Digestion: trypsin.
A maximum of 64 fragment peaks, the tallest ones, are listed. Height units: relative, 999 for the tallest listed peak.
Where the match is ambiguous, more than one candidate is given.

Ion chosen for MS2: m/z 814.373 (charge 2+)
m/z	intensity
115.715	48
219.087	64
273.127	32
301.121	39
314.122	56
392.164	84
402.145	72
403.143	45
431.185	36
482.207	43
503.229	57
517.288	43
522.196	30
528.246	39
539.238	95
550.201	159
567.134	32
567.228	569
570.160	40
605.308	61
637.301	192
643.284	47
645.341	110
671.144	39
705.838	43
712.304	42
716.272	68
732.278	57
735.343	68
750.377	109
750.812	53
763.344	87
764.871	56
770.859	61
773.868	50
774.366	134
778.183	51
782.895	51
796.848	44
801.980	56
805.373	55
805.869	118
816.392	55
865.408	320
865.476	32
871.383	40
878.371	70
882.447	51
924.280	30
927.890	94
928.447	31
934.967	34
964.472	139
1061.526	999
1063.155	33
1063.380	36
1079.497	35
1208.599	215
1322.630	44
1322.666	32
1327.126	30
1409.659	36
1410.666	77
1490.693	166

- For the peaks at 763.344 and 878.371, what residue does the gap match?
  The two peaks differ by 115.027; this matches aspartate (D), residue mass 115.027.

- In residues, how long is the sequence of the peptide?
  14 amino acid residues.

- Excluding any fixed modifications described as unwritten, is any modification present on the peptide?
  Yes, report oxidation on M1.

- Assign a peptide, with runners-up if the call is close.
  M[+15.9949]ASNFPVDLSDYPR
Confidence: 99%
Next best: none close

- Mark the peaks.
  402.145 is b4-H2O, 503.229 is b5-CH4SO, 550.201 is b5-NH3, 567.228 is b5, 637.301 is y5, 750.377 is y6, 763.344 is b7, 805.373 is precursor-H2O++, 805.869 is precursor-NH3++, 865.408 is y7, 878.371 is b8, 964.472 is y8, 1061.526 is y9, 1208.599 is y10, 1322.630 is y11, 1409.659 is y12

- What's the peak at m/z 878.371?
  The signal at m/z 878.371 is annotated b8: the first 8 residues (MASNFPVD), charge 1+.

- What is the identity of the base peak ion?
  The ion observed at m/z 1061.526 is y9. It represents the last 9 residues (PVDLSDYPR), charge 1+.